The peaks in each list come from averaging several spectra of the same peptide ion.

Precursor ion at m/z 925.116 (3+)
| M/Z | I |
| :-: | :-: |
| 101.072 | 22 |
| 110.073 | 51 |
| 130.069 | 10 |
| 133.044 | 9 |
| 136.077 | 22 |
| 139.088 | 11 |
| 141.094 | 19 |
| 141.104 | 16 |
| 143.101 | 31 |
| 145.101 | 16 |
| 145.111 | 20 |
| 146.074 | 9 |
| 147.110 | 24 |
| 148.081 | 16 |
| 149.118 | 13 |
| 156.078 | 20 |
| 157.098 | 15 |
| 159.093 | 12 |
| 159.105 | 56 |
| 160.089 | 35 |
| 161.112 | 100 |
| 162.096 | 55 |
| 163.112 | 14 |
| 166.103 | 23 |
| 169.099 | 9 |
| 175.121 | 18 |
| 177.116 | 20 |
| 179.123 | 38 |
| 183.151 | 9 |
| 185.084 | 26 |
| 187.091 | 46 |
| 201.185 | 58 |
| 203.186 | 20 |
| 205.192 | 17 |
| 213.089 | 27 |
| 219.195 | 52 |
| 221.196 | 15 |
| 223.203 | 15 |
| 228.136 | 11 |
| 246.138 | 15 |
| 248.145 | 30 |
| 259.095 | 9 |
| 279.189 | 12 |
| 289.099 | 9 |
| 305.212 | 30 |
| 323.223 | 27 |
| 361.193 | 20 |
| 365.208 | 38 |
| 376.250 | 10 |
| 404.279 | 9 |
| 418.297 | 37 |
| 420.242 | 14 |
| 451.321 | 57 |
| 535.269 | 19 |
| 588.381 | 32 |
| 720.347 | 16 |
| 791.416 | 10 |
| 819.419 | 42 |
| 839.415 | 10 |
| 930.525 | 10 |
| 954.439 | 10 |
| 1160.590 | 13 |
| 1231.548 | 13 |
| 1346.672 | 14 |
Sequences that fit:
1) (itraq8)-DN(deam)GAGVPDVGELLNYDADNVQHR, strong, 90%
Modified residues: an iTRAQ 8-plex tag on the N-terminus and deamidation on N2
Theoretical neutral mass: 2772.3258 Da
Matched intensity: 19%
Backbone bonds with an ion: 8 of 22
Source protein: DNA replication terminus site-binding protein (tus, P16525)
Explained peaks:
Imm-H	110.073
b6	819.419
whole tag	305.212
Imm-Y	136.077
Imm-Q	101.072
b2	535.269
y1	175.121
b5	720.347
y2-NH3^2	148.081
b1	420.242
y10	1231.548
y8	954.439
y7	839.415
a6	791.416

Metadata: The material is from Escherichia coli. Spectra were acquired by HCD fragmentation.